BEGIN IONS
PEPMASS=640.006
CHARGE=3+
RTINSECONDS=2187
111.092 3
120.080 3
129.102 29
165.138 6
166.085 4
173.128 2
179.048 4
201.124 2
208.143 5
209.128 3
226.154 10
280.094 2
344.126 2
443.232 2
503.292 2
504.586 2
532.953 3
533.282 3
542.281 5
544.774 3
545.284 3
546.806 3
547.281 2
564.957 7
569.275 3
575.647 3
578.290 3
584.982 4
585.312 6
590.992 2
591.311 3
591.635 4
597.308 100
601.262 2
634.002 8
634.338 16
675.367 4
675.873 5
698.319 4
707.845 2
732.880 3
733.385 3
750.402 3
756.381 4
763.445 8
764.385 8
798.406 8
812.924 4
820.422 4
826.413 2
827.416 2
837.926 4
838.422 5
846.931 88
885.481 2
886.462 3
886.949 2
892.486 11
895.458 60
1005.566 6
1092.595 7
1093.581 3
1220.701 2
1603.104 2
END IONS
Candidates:
- KPPMDEKSLEEARKIF | firm
Modifications: none
Formula: C85H140N22O26S
Matched intensity: 78%
Marked peaks: 120.08 is F immonium, 166.09 is y1, 173.13 is int SL-CO, 201.12 is int SL, 208.14 is b2-H2O, 209.13 is b2-NH3, 226.15 is b2, 344.13 is int PMD, 503.29 is y8++, 546.81 is y9++, 564.96 is y14+++, 569.28 is b5, 578.29 is b10++, 597.31 is y15+++, 601.26 is int PMDEK, 634.00 is p-H2O+++, 634.34 is p-NH3+++, 675.37 is y11++, 675.87 is y11++ iso1, 698.32 is b6, 732.88 is y12++, 733.39 is y12++ iso1, 756.38 is b13++, 763.45 is y6, 798.41 is y13++, 820.42 is b14++, 826.41 is b7, 837.93 is y14-H2O++, 838.42 is y14-NH3++, 846.93 is y14++, 886.46 is y15-H2O++, 886.95 is y15-NH3++, 892.49 is y7, 895.46 is y15++, 1005.57 is y8, 1092.60 is y9, 1220.70 is y10

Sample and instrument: The sample was taken from Homo sapiens. Precursor fragmentation: HCD.